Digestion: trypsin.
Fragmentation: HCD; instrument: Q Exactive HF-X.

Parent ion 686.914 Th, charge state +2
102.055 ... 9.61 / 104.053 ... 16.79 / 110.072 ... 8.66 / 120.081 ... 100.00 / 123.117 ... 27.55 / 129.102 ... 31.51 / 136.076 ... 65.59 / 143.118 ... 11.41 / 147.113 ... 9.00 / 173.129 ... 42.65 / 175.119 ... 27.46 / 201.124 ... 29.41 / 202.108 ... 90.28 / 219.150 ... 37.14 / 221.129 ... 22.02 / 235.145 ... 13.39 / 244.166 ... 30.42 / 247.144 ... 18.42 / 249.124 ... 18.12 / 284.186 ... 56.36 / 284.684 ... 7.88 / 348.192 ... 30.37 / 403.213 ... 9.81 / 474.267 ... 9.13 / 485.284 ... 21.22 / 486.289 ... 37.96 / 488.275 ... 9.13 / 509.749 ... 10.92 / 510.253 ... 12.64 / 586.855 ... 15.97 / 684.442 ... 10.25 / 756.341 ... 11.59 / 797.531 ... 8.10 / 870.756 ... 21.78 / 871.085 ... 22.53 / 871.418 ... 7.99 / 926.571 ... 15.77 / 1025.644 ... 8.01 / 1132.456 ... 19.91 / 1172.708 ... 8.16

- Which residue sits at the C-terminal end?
  Lysine, i.e. K.

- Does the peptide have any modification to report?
  No, nothing to report.

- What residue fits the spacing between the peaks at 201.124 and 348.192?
  With a residue mass of 147.068, phenylalanine (F) matches the gap of 147.068.

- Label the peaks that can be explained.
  [(120.081, "imm F"), (173.129, "a(2)"), (129.102, "y(1)-H2O"), (244.166, "y(2)"), (348.192, "b(3)"), (201.124, "b(2)"), (586.855, "y(10)^2"), (926.571, "y(8)"), (684.442, "y(6)"), (102.055, "imm E"), (147.113, "y(1)"), (1172.708, "y(10)"), (797.531, "y(7)"), (1025.644, "y(9)")]

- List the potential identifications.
  SIFVEIAQKLPK - 99%

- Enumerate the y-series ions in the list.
  y1, y2, y6, y7, y8, y9 and y10.